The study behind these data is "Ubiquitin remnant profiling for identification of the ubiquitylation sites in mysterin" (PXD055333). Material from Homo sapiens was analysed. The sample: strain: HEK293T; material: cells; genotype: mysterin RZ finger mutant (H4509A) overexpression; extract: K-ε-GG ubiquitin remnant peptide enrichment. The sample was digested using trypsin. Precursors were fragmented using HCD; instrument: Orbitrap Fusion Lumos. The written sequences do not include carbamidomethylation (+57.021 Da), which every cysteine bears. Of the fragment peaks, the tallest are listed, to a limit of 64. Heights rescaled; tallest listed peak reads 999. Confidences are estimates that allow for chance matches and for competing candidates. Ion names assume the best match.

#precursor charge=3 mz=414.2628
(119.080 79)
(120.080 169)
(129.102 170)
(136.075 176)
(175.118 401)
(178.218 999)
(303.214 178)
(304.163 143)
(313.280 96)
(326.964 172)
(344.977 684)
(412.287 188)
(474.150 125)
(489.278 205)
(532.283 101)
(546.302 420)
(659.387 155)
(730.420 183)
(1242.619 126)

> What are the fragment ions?
y1 +R = 175.118, y2 +E = 304.163, y3 +K[GG] = 546.302, y4 +L = 659.387, y5 +A = 730.420, b4 = 412.287

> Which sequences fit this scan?
- KAVLVALK[GG]ER 0.99

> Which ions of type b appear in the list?
b4.

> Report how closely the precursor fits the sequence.
Since the calculated m/z is 414.2627, the error works out to +0.2 ppm.

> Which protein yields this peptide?
Valine--tRNA ligase (VARS1, P26640), residues 638 to 647.